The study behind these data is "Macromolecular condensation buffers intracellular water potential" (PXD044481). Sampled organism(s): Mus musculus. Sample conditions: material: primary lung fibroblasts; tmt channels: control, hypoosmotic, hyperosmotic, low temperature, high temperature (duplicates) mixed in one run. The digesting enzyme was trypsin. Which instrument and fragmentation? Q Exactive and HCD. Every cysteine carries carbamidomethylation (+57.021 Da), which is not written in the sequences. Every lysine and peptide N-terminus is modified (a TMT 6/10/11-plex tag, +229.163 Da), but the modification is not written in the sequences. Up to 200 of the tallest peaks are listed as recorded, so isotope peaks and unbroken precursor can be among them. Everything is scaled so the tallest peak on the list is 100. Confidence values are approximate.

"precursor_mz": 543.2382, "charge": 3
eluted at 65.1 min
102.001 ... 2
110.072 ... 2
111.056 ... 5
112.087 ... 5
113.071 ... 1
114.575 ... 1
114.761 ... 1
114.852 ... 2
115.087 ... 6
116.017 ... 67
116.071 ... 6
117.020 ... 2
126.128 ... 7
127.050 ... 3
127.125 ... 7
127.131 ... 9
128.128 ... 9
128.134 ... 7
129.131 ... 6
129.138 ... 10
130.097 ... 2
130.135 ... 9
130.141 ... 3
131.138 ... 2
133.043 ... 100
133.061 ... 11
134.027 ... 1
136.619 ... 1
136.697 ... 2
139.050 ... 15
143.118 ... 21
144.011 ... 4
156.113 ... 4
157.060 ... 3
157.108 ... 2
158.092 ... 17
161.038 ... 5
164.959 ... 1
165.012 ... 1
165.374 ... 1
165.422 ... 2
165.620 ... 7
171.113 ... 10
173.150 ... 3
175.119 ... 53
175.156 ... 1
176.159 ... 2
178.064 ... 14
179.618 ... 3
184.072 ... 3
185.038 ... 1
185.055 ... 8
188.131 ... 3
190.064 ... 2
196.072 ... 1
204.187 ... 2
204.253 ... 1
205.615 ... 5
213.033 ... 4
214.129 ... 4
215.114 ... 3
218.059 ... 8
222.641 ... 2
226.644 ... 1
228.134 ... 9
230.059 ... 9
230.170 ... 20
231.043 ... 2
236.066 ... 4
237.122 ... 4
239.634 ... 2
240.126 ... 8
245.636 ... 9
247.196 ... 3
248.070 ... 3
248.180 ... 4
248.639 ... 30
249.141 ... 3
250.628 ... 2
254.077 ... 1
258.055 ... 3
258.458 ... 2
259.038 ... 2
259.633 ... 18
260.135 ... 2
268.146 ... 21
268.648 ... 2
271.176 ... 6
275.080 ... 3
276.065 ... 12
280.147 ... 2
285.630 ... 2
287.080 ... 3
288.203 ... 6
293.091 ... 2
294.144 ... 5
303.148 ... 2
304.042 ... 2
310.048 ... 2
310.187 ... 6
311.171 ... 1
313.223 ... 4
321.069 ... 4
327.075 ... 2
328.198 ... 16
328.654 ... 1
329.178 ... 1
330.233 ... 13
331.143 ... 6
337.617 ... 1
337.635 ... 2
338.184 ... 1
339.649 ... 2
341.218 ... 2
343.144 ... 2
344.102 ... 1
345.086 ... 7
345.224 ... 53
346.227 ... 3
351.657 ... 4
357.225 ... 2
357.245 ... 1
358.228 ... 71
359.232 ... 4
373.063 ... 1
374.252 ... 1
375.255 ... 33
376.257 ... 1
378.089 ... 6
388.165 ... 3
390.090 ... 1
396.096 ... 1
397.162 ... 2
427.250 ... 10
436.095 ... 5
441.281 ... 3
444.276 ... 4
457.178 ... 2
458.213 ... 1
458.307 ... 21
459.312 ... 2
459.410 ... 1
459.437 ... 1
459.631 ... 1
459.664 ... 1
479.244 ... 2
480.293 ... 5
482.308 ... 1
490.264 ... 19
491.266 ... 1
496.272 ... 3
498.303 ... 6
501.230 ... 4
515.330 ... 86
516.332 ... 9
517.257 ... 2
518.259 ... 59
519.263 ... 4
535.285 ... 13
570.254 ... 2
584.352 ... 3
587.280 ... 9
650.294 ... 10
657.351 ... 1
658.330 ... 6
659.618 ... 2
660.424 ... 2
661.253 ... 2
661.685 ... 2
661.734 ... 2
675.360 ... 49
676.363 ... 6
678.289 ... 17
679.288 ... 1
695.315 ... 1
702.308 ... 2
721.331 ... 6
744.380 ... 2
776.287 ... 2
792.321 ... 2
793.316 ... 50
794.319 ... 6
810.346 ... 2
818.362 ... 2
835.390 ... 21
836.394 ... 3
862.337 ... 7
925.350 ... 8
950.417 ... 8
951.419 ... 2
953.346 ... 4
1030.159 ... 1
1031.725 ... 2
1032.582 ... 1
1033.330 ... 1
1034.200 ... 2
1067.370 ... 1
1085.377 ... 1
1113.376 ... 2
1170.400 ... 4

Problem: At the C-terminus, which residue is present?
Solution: R = arginine.

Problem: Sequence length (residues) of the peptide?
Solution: 11 residues long.

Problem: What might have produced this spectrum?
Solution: QCCDCCGLGLR
Certainty: firm, 99%

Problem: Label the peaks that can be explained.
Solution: 112.087 imm(R-NH3) | 126.128 tag reporter | 127.125 tag reporter | 127.131 tag reporter | 128.128 tag reporter | 128.134 tag reporter | 129.131 tag reporter | 129.138 tag reporter | 130.135 tag reporter | 130.141 tag reporter | 131.138 tag reporter | 133.043 imm(C(cam)) | 143.118 int(GL-CO) | 157.108 y1-H2O | 158.092 y1-NH3 | 171.113 int(GL) | 175.119 y1 | 190.064 int(CG-CO) | 218.059 int(CG) | 228.134 int(GLG) | 230.170 intact tag | 248.070 int(CD-CO) | 271.176 y2-NH3 | 276.065 int(CD) | 288.203 y2 | 321.069 int(CC) | 328.198 y3-NH3 | 330.233 a1 | 331.143 int(CGL) | 338.184 y6(2+) | 341.218 int(GLGL) | 345.224 y3 | 346.227 y3 M+1 | 358.228 b1 | 359.232 b1 M+1 | 378.089 int(CCG) | 388.165 int(CGLG) | 436.095 int(CCD) | 441.281 y4-NH3 | 458.307 y4 | 459.312 y4 M+1 | 490.264 a2 | 491.266 a2 M+1 | 498.303 y5-NH3 | 501.230 b2-NH3 | 515.330 y5 | 516.332 y5 M+1 | 518.259 b2 | 519.263 b2 M+1 | 650.294 a3 | 658.330 y6-NH3 | 675.360 y6 | 676.363 y6 M+1 | 678.289 b3 | 679.288 b3 M+1 | 776.287 b4-NH3 | 793.316 b4 | 794.319 b4 M+1 | 818.362 y7-NH3 | 835.390 y7 | 836.394 y7 M+1 | 925.350 a5 | 950.417 y8 | 951.419 y8 M+1 | 953.346 b5 | 1085.377 a6 | 1113.376 b6 | 1170.400 b7

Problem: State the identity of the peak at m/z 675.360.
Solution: Ion: y6. m/z: 675.360. Corresponds to the last 6 residues (CGLGLR), charge 1+.

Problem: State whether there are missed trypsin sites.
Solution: Zero missed sites.

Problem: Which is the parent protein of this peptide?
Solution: Fibulin-2 (Fbln2, P37889), residues 507 to 517.

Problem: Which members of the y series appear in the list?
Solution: y1, y2, y3, y4, y5, y6, y7 and y8.